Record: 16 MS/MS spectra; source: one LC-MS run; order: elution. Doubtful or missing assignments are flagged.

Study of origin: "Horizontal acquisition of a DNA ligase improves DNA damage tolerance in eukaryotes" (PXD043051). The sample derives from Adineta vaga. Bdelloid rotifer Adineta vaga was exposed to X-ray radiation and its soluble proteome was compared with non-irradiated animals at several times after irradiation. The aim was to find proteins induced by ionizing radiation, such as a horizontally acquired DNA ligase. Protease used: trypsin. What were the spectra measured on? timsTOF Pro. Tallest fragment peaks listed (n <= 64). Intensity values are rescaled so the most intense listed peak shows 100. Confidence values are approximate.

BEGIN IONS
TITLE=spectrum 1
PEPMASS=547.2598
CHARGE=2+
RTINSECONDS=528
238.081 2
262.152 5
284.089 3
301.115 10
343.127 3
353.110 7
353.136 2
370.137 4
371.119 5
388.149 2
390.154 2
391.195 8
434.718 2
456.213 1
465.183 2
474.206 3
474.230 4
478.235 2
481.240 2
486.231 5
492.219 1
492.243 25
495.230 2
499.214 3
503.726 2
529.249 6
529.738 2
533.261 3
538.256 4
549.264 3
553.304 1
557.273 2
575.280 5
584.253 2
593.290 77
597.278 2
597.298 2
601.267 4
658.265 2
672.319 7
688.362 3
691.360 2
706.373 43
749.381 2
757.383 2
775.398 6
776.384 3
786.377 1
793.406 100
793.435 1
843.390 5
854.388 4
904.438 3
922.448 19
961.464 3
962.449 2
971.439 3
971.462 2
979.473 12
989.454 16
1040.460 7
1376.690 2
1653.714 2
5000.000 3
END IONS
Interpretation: NGESLTTESR, almost certain
PTMs: none; Calculated monoisotopic mass: 1092.5047 Da; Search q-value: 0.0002
Assignments: {"262.152": "y2", "284.089": "b3-17", "301.115": "b3", "370.137": "b4-18", "371.119": "b4-17", "388.149": "b4", "391.195": "y3", "474.230": "y4-18", "481.240": "y9-18^2", "492.243": "y4", "538.256": "parent-18^2", "575.280": "y5-18", "593.290": "y5", "688.362": "y6-18", "706.373": "y6", "775.398": "y7-18", "776.384": "y7-17", "793.406": "y7", "904.438": "y8-18", "922.448": "y8", "961.464": "y9-18", "962.449": "y9-17", "979.473": "y9"}

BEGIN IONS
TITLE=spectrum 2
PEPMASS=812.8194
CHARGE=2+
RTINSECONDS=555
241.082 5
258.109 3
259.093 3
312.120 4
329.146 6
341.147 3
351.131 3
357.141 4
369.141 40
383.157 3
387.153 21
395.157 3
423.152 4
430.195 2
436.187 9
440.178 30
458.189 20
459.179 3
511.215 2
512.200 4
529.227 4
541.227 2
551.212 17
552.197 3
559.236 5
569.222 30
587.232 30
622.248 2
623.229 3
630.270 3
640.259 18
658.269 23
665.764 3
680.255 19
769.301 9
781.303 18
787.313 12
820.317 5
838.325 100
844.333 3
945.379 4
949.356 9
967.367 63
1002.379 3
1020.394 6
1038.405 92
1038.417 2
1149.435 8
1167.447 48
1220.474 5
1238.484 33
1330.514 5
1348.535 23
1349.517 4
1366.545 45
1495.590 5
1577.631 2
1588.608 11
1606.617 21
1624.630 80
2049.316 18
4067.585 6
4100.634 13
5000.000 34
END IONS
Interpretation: EEQAEAEGTEDC(cam)EK, almost certain
PTMs: carbamidomethylation on C12; Calculated monoisotopic mass: 1623.6206 Da; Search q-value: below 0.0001
Assignments: {"241.082": "b2-18", "258.109": "int(EQ)", "259.093": "b2", "329.146": "int(EQA)", "369.141": "b3-18", "387.153": "b3", "430.195": "a4", "436.187": "y3", "440.178": "b4-18", "458.189": "b4", "551.212": "y4", "559.236": "a5", "569.222": "b5-18", "587.232": "b5", "630.270": "a6", "640.259": "b6-18", "658.269": "b6", "680.255": "y5", "769.301": "b7-18", "781.303": "y6", "787.313": "b7", "820.317": "y7-18", "838.325": "y7", "844.333": "b8", "945.379": "b9", "949.356": "y8-18", "967.367": "y8", "1020.394": "y9-18", "1038.405": "y9", "1149.435": "y10-18", "1167.447": "y10", "1220.474": "y11-18", "1238.484": "y11", "1348.535": "y12-18", "1349.517": "y12-17", "1366.545": "y12", "1495.590": "y13", "1624.630": "parent"}

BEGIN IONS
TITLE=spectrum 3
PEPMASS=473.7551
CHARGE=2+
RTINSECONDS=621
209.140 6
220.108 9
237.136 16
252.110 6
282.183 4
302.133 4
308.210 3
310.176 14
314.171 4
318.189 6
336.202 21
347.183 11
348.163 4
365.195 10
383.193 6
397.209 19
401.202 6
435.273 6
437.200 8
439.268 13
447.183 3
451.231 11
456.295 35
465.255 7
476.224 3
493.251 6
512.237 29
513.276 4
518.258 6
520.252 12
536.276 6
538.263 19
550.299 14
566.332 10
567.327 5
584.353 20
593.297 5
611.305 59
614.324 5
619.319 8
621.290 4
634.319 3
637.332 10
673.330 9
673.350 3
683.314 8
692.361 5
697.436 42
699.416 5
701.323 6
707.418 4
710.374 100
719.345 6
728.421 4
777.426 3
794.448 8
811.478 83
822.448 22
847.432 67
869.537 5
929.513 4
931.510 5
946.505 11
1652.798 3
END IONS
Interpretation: VHVVDSYK, almost certain
PTMs: none; Calculated monoisotopic mass: 945.4920 Da; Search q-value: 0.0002
Assignments: {"209.140": "a2", "237.136": "b2", "302.133": "int(VDS)", "308.210": "a3", "310.176": "y2", "314.171": "int(VVD)", "318.189": "b3-18", "336.202": "b3", "397.209": "y3", "401.202": "int(VVDS)", "435.273": "b4", "451.231": "int(HVVD)", "512.237": "y4", "550.299": "b5", "593.297": "y5-18", "611.305": "y5", "619.319": "b6-18", "637.332": "b6", "692.361": "y6-18", "710.374": "y6", "847.432": "y7", "946.505": "parent"}

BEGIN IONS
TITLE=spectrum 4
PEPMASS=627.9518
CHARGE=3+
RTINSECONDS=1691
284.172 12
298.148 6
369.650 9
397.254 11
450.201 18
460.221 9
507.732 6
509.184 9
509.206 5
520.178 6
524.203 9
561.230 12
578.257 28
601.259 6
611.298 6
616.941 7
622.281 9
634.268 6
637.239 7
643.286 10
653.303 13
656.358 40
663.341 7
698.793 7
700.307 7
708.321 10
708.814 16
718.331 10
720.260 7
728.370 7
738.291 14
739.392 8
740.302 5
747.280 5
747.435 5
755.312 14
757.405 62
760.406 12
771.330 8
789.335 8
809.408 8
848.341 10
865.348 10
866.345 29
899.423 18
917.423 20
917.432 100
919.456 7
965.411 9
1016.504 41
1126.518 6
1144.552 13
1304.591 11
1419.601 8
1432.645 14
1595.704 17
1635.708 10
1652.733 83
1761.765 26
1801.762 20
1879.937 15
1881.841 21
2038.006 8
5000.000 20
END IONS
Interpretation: TQGYQC(cam)QVC(cam)TC(cam)VIHK, almost certain
PTMs: carbamidomethylation on C6, carbamidomethylation on C9 and carbamidomethylation on C11; Calculated monoisotopic mass: 1880.8332 Da; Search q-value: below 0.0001
Assignments: {"284.172": "y2", "397.254": "y3", "450.201": "b4", "509.184": "int(GYQC(cam))", "561.230": "b5-17", "578.257": "b5", "622.281": "parent-17^3", "656.358": "y5", "708.321": "y11-17^2", "738.291": "b6", "739.392": "y6-18", "757.405": "y6", "848.341": "b7-18", "866.345": "b7", "899.423": "y7-18", "917.432": "y7", "965.411": "b8", "1016.504": "y8", "1144.552": "y9", "1304.591": "y10", "1432.645": "y11", "1595.704": "y12", "1635.708": "y13-17", "1652.733": "y13", "1881.841": "parent"}

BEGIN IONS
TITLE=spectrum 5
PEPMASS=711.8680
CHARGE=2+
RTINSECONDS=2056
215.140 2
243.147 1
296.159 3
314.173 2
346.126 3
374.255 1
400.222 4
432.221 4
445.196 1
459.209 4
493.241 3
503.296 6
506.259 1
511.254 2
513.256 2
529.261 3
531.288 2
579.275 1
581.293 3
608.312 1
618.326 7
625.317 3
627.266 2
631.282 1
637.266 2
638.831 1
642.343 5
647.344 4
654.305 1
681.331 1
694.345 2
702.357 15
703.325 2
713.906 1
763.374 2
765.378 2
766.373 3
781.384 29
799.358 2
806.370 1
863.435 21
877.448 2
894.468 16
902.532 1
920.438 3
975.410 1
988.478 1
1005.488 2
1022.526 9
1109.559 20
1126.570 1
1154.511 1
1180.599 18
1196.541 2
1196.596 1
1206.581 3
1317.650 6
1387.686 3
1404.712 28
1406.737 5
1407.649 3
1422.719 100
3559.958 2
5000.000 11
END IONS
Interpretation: ELASQIYDEARK, almost certain
PTMs: none; Calculated monoisotopic mass: 1421.7151 Da; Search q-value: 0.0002
Assignments: {"215.140": "a2", "296.159": "b3-18", "314.173": "b3", "374.255": "y3", "400.222": "int(LASQ)", "503.296": "y4", "511.254": "b5-18", "529.261": "b5", "618.326": "y5", "625.317": "b6-17", "638.831": "y11-17^2", "642.343": "b6", "647.344": "y11^2", "763.374": "y6-18", "781.384": "y6", "877.448": "y7-17", "894.468": "y7", "920.438": "b8", "1005.488": "y8-17", "1022.526": "y8", "1109.559": "y9", "1180.599": "y10", "1422.719": "parent"}

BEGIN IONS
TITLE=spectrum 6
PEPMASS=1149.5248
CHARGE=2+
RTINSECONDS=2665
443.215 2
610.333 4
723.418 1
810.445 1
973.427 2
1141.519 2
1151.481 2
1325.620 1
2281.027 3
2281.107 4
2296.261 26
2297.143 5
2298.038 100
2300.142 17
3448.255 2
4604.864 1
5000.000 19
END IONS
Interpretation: DVEVIC(cam)QEPEC(cam)ESLPHTQK, highly likely
PTMs: carbamidomethylation on C6 and carbamidomethylation on C11; Calculated monoisotopic mass: 2297.0304 Da; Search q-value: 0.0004
Assignments: {"443.215": "b4", "610.333": "y5", "723.418": "y6", "810.445": "y7", "973.427": "b8", "1325.620": "y11", "2298.038": "parent"}

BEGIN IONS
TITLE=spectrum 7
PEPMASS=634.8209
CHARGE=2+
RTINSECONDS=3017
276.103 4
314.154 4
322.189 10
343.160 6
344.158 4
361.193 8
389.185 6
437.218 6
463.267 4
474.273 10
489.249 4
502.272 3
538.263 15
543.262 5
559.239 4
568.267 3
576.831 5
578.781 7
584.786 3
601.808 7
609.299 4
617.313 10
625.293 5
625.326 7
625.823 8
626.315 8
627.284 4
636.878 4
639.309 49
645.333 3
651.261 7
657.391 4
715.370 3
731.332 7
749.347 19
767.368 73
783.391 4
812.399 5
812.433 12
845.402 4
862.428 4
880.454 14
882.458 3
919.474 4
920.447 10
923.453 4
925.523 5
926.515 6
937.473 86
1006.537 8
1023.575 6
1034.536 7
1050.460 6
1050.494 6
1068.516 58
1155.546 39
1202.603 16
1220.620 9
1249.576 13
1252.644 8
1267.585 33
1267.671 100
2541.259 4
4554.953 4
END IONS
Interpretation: ISMGLQTTDFR, almost certain
PTMs: none; Calculated monoisotopic mass: 1267.6231 Da; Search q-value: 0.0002
Assignments: {"276.103": "int(SMG)", "314.154": "b3-18", "322.189": "y2", "361.193": "a4", "389.185": "b4", "437.218": "y3", "474.273": "a5", "502.272": "b5", "538.263": "y4", "625.823": "parent-18^2", "626.315": "parent-17^2", "639.309": "y5", "767.368": "y6", "880.454": "y7", "919.474": "y8-18", "920.447": "y8-17", "937.473": "y8", "1050.494": "y9-18", "1068.516": "y9", "1155.546": "y10"}

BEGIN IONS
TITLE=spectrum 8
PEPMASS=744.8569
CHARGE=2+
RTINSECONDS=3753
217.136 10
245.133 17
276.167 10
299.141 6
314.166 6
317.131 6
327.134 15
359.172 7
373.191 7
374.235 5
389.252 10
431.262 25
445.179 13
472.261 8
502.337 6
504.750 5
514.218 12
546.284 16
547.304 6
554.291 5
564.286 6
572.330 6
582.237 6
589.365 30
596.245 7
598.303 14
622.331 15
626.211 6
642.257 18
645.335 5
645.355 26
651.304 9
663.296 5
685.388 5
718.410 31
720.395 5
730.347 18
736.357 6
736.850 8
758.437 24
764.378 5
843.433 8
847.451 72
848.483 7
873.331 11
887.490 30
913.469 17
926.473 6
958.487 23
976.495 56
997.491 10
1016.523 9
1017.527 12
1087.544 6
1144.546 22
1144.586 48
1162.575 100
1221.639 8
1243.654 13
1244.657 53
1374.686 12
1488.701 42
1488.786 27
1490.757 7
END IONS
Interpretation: YYWEEESLLTR, almost certain
PTMs: none; Calculated monoisotopic mass: 1487.6933 Da; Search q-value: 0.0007
Assignments: {"276.167": "y2", "299.141": "a2", "327.134": "b2", "389.252": "y3", "502.337": "y4", "589.365": "y5", "642.257": "b4", "718.410": "y6", "847.451": "y7", "958.487": "y8-18", "976.495": "y8", "1162.575": "y9", "1488.701": "parent"}
Likely co-fragmented peptide: LMVGAEEIVDGNLK/2 at m/z 744.40, with b2 245.133, y4 431.262, b5 472.261, y5 546.284, y6 645.355, b7 730.347, y7 758.437, b8 843.433, y8 887.490, y9 1016.523, y11 1144.586, y12 1243.654, y13 1374.686

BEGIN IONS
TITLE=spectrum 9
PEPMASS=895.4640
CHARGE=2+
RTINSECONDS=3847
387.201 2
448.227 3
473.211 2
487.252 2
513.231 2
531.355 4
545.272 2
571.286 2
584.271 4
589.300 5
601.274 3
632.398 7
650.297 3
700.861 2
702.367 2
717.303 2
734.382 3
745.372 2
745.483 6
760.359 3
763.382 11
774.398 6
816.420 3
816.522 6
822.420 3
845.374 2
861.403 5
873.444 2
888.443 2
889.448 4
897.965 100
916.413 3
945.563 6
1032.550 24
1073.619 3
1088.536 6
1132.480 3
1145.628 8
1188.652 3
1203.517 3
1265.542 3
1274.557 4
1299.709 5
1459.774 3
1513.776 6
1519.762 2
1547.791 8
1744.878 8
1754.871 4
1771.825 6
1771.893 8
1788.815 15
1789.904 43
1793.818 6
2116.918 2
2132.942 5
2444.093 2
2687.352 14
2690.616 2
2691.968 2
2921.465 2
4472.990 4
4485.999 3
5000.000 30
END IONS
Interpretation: EFLQAINITSQGTPDR, highly likely
PTMs: none; Calculated monoisotopic mass: 1788.9006 Da; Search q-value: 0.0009
Assignments: {"387.201": "y3", "545.272": "y5", "571.286": "b5-18", "589.300": "b5", "700.861": "y13^2", "760.359": "y7", "816.420": "b7", "822.420": "y15-17^2", "861.403": "y8", "1088.536": "y10", "1513.776": "y14", "1789.904": "parent"}

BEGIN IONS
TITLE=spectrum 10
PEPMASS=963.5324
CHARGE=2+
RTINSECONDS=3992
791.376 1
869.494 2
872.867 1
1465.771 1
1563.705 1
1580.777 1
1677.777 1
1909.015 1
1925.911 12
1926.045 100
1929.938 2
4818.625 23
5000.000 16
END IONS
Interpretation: RWLVLSNPNLSDAIAEK, about even
Assignments: {"869.494": "b7", "1926.045": "parent"}

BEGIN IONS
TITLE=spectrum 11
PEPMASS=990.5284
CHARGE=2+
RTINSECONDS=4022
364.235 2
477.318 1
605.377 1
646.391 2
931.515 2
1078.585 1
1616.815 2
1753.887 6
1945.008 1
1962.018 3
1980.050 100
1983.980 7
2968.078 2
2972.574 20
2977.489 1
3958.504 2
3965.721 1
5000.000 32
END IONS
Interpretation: ILHLQC(cam)HFGLDSLSLAR, highly likely
PTMs: carbamidomethylation on C6; Calculated monoisotopic mass: 1979.0411 Da; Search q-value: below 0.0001
Assignments: {"364.235": "b3", "477.318": "b4", "605.377": "b5", "646.391": "y6", "931.515": "y9", "1078.585": "y10", "1616.815": "y14", "1753.887": "y15", "1980.050": "parent"}

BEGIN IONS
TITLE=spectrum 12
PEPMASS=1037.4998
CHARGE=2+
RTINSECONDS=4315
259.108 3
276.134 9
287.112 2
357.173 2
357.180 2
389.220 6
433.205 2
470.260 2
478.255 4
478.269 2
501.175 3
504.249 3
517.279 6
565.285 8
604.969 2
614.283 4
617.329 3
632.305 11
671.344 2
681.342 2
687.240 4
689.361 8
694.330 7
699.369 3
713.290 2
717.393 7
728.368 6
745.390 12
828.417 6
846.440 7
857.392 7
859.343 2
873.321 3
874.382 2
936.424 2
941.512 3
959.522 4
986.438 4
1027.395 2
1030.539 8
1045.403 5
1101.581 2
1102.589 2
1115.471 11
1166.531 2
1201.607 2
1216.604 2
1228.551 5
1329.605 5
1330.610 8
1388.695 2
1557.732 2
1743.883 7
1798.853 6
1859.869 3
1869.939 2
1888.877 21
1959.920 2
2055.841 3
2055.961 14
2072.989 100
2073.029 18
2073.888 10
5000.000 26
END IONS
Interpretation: FQIQDITIEEYESTETK, almost certain
PTMs: none; Calculated monoisotopic mass: 2072.9790 Da; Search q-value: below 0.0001
Assignments: {"259.108": "b2-17", "276.134": "b2", "357.180": "int(IQD)", "389.220": "b3", "470.260": "int(IQDI)", "478.255": "y4", "517.279": "b4", "565.285": "y5", "614.283": "b5-18", "632.305": "b5", "694.330": "y6", "717.393": "a6", "728.368": "b6-17", "745.390": "b6", "828.417": "b7-18", "846.440": "b7", "857.392": "y7", "941.512": "b8-18", "959.522": "b8", "986.438": "y8", "1115.471": "y9", "1228.551": "y10", "1329.605": "y11", "1330.610": "y11 isotope", "1557.732": "y13", "1798.853": "y15"}

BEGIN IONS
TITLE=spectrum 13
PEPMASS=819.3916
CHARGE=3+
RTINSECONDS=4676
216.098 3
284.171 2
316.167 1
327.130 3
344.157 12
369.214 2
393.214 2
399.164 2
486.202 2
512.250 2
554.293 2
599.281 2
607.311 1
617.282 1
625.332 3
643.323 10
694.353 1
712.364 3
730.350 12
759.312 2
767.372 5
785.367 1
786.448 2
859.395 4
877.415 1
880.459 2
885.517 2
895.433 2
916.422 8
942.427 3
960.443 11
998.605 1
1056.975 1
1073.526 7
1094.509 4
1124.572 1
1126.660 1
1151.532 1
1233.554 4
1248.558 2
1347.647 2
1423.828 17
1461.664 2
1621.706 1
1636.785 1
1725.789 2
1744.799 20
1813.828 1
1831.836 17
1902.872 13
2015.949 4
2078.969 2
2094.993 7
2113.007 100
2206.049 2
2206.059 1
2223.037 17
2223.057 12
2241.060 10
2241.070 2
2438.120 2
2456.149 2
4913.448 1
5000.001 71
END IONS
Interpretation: SQQPIASPWDLC(cam)ITESPFDHK, almost certain
PTMs: carbamidomethylation on C12; Calculated monoisotopic mass: 2455.1478 Da; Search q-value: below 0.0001
Assignments: {"216.098": "b2", "284.171": "y2", "327.130": "b3-17", "344.157": "b3", "369.214": "int(PIAS)", "399.164": "int(PWD)", "486.202": "int(SPWD)", "512.250": "int(PWDL)", "554.293": "b5", "617.282": "y10^2", "625.332": "b6", "643.323": "y5", "694.353": "b7-18", "712.364": "b7", "730.350": "y6", "785.367": "int(PWDLC(cam)I)", "859.395": "y7", "916.422": "y15^2", "942.427": "y8-18", "960.443": "y8", "1073.526": "y9", "1233.554": "y10", "1461.664": "y12", "1744.799": "y14", "1813.828": "b16", "1831.836": "y15", "1902.872": "y16", "2015.949": "y17", "2094.993": "y18-18", "2113.007": "y18", "2223.057": "y19-18", "2241.060": "y19", "2456.149": "parent"}

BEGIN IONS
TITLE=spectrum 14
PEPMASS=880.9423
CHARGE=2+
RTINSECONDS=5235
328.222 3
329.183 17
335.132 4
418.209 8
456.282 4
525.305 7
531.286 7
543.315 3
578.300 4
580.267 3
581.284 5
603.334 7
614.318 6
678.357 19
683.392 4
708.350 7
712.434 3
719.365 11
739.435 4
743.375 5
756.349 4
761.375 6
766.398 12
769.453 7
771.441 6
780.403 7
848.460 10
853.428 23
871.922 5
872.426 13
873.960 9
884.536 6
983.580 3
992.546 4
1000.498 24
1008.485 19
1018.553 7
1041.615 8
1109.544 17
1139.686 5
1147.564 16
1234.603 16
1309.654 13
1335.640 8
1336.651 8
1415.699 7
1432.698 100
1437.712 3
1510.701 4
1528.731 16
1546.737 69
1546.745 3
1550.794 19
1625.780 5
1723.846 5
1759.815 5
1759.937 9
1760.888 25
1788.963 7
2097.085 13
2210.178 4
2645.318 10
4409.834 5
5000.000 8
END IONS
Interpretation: TLNPTSFFSYDDLIK, almost certain
PTMs: none; Calculated monoisotopic mass: 1759.8669 Da; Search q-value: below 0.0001
Assignments: {"329.183": "b3", "418.209": "y7-18^2", "603.334": "y5", "614.318": "b6", "708.350": "y12-17^2", "743.375": "b7-18", "761.375": "b7", "766.398": "y6", "853.428": "y7", "872.426": "parent-17^2", "1000.498": "y8", "1147.564": "y9", "1234.603": "y10", "1335.640": "y11", "1336.651": "y11 isotope", "1432.698": "y12", "1528.731": "y13-18", "1546.745": "y13"}

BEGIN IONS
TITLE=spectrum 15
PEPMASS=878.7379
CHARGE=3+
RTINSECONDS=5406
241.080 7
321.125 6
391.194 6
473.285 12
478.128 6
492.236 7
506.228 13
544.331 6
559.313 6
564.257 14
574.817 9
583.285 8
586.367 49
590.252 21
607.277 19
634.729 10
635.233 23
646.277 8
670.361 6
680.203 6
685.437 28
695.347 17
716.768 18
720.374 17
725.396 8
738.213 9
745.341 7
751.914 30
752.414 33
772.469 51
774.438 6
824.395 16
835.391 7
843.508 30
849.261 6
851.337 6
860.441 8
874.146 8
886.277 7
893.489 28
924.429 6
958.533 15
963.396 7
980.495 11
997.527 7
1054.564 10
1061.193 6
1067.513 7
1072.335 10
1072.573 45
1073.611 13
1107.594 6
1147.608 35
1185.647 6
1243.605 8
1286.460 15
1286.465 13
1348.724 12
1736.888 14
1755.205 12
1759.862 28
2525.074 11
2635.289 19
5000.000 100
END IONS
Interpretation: YNC(cam)SDDMADLTYLNDASVLANLR, almost certain
PTMs: carbamidomethylation on C3; Calculated monoisotopic mass: 2633.1738 Da; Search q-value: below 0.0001
Assignments: {"473.285": "y4", "478.128": "int(C(cam)SDD)", "506.228": "int(YLND)", "586.367": "y5", "685.437": "y6", "725.396": "y13^2", "738.213": "b6-17", "772.469": "y7", "843.508": "y8", "886.277": "b7", "958.533": "y9", "1054.564": "y10-18", "1072.335": "b9", "1072.573": "y10", "1185.647": "y11", "1286.465": "b11", "1348.724": "y12"}

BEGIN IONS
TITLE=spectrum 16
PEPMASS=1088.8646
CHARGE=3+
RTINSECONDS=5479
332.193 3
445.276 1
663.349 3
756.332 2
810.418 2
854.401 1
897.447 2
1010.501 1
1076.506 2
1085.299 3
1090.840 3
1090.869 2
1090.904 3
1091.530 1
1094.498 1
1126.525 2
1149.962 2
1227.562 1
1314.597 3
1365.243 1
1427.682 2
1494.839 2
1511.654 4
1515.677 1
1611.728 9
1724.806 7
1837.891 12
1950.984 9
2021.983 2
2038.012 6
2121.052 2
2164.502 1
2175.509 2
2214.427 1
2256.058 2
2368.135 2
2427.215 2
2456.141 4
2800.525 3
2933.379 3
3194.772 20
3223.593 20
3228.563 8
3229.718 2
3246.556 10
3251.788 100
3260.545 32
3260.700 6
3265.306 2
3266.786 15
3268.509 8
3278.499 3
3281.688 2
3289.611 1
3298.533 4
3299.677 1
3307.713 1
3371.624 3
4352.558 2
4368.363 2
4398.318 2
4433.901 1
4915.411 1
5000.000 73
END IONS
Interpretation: C(cam)GSIC(cam)VANHTSPIDVIILSTDNSFSMIGQK, highly likely
PTMs: carbamidomethylation on C1 and carbamidomethylation on C5; Calculated monoisotopic mass: 3263.5625 Da; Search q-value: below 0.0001
Assignments: {"332.193": "y3", "445.276": "y4", "663.349": "y6", "810.418": "y7", "854.401": "b16-17^2", "897.447": "y8", "1010.501": "b19-18^2", "1126.525": "y10", "1227.562": "y11", "1314.597": "y12", "1427.682": "y13", "1611.728": "b15", "1724.806": "b16", "1837.891": "b17", "1950.984": "b18", "2038.012": "b19", "2121.052": "b20-18", "2368.135": "b22", "2933.379": "b27"}